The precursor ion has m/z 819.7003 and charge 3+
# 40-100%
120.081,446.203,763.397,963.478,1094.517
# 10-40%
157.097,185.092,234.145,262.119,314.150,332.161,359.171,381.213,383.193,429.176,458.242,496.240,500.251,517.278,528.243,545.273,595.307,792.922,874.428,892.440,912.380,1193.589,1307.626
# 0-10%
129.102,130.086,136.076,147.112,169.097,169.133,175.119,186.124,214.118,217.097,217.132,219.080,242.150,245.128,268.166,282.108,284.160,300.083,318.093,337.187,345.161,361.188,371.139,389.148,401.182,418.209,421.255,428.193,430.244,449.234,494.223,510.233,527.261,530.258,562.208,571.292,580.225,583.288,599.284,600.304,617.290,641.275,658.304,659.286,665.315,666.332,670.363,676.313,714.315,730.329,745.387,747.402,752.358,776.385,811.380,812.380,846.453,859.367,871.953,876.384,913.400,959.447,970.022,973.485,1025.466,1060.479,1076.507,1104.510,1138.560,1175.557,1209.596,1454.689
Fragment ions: 120.081 -> immonium F, 175.119 -> y1+, 242.150 -> b2+, 421.255 -> y3+, 562.208 -> b4+, 665.315 -> y5+, 752.358 -> y6+, 912.380 -> y7+, 1025.466 -> y8+, 1138.560 -> y9+, 1209.596 -> y10+
Suggested sequence: LQC[Carbamidomethyl]C[Carbamidomethyl]PTSDGSAAAILC[Carbamidomethyl]SEDFVR (90%)
Mods: carbamidomethylation on C3, carbamidomethylation on C4 and carbamidomethylation on C16; Elemental formula: C100H161N29O37S3; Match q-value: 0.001; From protein: Sterol carrier protein 2 (DPMN_105058, A0A9D4HAW7); Neutral mass: 2456.079 Da

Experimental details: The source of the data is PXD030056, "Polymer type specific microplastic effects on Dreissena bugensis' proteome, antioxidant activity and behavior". Sampled organism(s): Dreissena rostriformis bugensis. Sample conditions: material: digestive gland. Digestion protease: trypsin. Tandem mass spectra were obtained on Q Exactive HF-X.